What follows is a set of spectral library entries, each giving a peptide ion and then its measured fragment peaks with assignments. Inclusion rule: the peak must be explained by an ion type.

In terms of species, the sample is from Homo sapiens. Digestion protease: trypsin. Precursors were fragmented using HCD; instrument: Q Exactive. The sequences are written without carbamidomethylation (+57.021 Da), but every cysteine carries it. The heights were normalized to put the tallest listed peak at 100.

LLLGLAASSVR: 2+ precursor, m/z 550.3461
[143.118,2%] int LG-CO
[158.092,4%] y1-NH3
[171.113,6%] int LG
[175.119,20%] y1
[185.129,2%] int LA
[199.180,88%] a2
[227.175,59%] b2
[242.149,6%] int GLA
[257.160,3%] y2-NH3
[284.197,25%] int LLG
[340.260,3%] b3
[344.193,3%] y3-NH3
[352.208,3%] y7^2+
[355.233,4%] int LGLA
[361.219,4%] y3
[369.287,5%] a4
[397.280,10%] b4
[431.226,2%] y4-NH3
[448.250,13%] y4
[502.259,3%] y5-NH3
[519.288,32%] y5
[590.325,67%] y6
[703.408,18%] y7
[742.421,3%] y8-H2O
[743.404,4%] y8-NH3
[760.430,99%] y8
[855.500,2%] y9-H2O
[856.489,3%] y9-NH3
[873.514,100%] y9
[986.597,6%] y10
Reliability: high